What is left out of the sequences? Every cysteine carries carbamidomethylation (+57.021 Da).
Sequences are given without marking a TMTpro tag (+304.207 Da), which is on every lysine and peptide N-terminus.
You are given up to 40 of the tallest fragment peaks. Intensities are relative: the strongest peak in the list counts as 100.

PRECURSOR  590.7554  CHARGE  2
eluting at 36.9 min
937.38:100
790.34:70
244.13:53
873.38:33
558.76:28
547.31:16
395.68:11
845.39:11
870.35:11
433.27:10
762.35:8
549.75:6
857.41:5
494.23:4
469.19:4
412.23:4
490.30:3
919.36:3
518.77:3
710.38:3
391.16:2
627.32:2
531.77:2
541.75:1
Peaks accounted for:
244.13  y2
391.16  y3
433.27  b1
490.30  b2
547.31  b3
790.34  b4
937.38  b5
873.38  b5-CH4SO
919.36  b5-H2O
762.35  a4
558.76  precursor-CH4SO++
Candidate peptides:
- QGGY[+79.9663]M[+15.9949]PQ (secure)
PTMs: phosphorylation on Y4 and oxidation on M5
Chemical formula: C41[13C]7H75N10[15N]2O18PS
Bond coverage: 5 of 6
From protein: Interleukin-6 receptor subunit beta (IL6ST, P40189)
Position in protein: 912-918
Species: Homo sapiens
Stretches of unproven order: P6-Q7

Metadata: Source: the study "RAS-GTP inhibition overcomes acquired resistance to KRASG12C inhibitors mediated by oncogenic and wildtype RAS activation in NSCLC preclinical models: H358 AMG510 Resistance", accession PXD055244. The sample derives from Homo sapiens. Cleavage enzyme: trypsin. Measured on Q Exactive.